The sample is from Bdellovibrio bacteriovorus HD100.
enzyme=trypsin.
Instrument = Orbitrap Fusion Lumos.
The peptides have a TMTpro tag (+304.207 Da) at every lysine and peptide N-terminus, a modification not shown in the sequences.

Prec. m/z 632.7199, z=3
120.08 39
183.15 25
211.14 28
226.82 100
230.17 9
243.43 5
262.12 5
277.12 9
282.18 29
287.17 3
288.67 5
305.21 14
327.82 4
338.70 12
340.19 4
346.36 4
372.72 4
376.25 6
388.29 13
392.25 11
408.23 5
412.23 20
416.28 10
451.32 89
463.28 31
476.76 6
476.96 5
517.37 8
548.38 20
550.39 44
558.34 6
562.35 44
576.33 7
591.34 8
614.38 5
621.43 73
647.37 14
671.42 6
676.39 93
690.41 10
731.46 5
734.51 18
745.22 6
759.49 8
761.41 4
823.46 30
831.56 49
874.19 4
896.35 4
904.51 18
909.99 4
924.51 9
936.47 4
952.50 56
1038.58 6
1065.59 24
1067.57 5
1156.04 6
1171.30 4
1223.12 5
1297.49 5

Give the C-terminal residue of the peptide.
Lysine, K.

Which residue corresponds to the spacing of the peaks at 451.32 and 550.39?
Spacing 99.07 -> valine (V), residue mass 99.07.

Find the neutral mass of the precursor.
Neutral mass = 3 × (m/z − 1.00728) = 1895.138 Da.

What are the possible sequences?
SAVNFELPLAVK
Certainty: very high

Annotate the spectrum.
451.32 → y1
550.39 → y2
621.43 → y3
734.51 → y4
831.56 → y5
416.28 → y5^2
392.25 → b1
463.28 → b2
562.35 → b3
676.39 → b4
823.46 → b5
952.50 → b6
1065.59 → b7
924.51 → a6
183.15 → int(LP-CO)
211.14 → int(LP)
262.12 → int(NF)
277.12 → int(FE)
282.18 → int(PLA)
340.19 → int(ELP)
120.08 → immonium F
305.21 → tag ion

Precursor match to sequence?
Using the theoretical m/z of 632.7199, one obtains an error of +0.1 ppm.

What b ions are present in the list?
b1, b2, b3, b4, b5, b6 and b7.

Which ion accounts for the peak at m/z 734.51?
You are looking at y4 at m/z 734.51, which corresponds to the last 4 residues (LAVK), charge 1+.